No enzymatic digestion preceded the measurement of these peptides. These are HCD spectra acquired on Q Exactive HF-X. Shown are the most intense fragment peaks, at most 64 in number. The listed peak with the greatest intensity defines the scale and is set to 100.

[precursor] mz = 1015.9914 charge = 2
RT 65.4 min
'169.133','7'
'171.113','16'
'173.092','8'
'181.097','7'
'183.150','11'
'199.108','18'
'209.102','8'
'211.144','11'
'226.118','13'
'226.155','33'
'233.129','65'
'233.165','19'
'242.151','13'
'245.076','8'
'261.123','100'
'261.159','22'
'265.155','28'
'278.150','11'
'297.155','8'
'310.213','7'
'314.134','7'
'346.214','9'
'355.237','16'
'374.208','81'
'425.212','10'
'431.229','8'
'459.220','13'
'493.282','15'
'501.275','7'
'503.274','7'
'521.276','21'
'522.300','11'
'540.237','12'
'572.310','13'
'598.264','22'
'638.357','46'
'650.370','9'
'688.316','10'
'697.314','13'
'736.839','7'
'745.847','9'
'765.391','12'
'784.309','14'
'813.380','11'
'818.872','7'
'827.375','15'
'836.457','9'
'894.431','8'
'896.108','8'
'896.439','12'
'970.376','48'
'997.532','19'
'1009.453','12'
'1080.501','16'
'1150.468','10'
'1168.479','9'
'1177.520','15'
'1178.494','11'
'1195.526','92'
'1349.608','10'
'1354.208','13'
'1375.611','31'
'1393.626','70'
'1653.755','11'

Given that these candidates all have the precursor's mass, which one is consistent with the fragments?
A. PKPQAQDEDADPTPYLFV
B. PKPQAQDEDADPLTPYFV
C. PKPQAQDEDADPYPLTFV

Choice A, PKPQAQDEDADPTPYLFV. How many b and y ions match? 17 for A, 11 for B and 11 for C.

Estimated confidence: very strong
Ions assigned:
mz,ion
171.11,int(PT-CO)
181.10,int(PT-H2O)
199.11,int(PT)
226.12,int(PQ)
226.16,b2
233.13,int(PY-CO)
233.17,int(LF-CO)
245.08,int(DE)
261.12,int(PY)
261.16,int(LF)
265.16,y2
297.16,int(PQA)
314.13,int(DPT)
374.21,int(PYL)
521.28,int(PYLF)
522.30,b5
572.31,int(PTPYL)
598.26,b11^2
638.36,y5
650.37,b6
688.32,b13-H2O^2
697.31,b13^2
736.84,b14-H2O^2
745.85,b14^2
765.39,b7
818.87,b15-NH3^2
827.38,b15^2
836.46,y7
894.43,b8
1009.45,b9
1080.50,b10
1177.52,b11-H2O
1178.49,b11-NH3
1195.53,b11
1375.61,b13-H2O
1393.63,b13
1653.76,b15